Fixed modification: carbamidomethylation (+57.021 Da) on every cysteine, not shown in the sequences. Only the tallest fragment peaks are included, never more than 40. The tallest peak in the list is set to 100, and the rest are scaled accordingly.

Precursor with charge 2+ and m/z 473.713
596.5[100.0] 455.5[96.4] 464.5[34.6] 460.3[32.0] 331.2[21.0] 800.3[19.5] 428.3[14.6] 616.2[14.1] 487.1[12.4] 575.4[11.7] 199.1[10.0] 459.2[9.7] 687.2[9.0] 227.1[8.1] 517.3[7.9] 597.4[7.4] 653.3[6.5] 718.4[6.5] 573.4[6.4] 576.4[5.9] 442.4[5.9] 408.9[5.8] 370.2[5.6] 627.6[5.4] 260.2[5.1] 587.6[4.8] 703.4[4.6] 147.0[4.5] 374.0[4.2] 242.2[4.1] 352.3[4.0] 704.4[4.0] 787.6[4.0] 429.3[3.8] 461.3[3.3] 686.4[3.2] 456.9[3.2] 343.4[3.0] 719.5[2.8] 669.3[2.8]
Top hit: (-17.03)-CDDLEALK
Confidence in the match: firm
Molecular formula: C39H63N9O16S
Monoisotopic mass: 945.4113 Da
Bond coverage: 5 of 7
Order not shown by the fragments: C1-D3
Fragment annotation:
precursor-H2O(2+) 464.5
y4 460.3
y3 331.2
b7 800.3
b5 616.2
b4 487.1
a4 459.2
b6 687.2
y5 573.4
y2 260.2
y1 147.0
b3 374.0
y2-H2O 242.2
y4 isotope 461.3
b6-H2O 669.3

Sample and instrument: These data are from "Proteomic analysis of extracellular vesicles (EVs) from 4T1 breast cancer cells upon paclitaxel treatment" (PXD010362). The sample derives from Mus musculus. Sample conditions: strain: 4T1; material: extracellular vesicles; treatment: vehicle (cremophor); time: 72 h; medium: EV-depleted medium with 5% FBS. Analysis was carried out on LTQ Orbitrap Elite. MS2 resolution: low (0.5 m/z tolerance).